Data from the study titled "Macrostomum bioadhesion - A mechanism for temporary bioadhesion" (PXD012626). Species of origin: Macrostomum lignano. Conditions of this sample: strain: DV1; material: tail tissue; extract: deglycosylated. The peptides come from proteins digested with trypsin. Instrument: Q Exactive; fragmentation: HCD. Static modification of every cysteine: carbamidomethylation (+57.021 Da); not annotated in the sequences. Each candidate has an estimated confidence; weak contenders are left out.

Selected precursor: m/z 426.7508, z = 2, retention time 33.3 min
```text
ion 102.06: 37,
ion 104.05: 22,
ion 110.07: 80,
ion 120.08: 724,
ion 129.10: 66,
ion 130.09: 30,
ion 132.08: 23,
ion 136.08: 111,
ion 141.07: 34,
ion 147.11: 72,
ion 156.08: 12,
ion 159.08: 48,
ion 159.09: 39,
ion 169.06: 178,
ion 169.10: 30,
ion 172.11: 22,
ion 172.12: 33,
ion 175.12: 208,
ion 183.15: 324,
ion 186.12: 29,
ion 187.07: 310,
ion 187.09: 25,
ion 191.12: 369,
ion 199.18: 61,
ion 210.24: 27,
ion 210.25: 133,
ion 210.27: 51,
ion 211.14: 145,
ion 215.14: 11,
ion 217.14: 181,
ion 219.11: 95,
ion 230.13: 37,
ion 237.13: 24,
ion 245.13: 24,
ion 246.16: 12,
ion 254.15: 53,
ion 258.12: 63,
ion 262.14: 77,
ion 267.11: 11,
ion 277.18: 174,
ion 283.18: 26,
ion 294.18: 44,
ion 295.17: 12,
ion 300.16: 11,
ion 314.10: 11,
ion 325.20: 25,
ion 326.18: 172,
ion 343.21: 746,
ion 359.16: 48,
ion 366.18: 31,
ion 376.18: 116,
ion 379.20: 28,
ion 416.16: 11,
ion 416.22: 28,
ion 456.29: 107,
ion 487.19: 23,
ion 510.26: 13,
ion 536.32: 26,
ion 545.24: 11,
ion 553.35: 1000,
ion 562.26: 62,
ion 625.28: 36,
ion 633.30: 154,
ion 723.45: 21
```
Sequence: EGLPLPAR (prob. 99%)
Mass error: +0.6 ppm | Matched intensity: 53% | Bond coverage: 7 of 7
Fragment assignments:
ion	m/z
y1	175.12
y2	246.16
y3	343.21
y4	456.29
y5	553.35
y5(2+)	277.18
y7	723.45
b2	187.07
b3	300.16
y3-18	325.20
y3-17	326.18
y5-17	536.32
b2-18	169.06
b4-18	379.20
a1	102.06
a2	159.08
int PA	169.10
int LP-28	183.15
int LP	211.14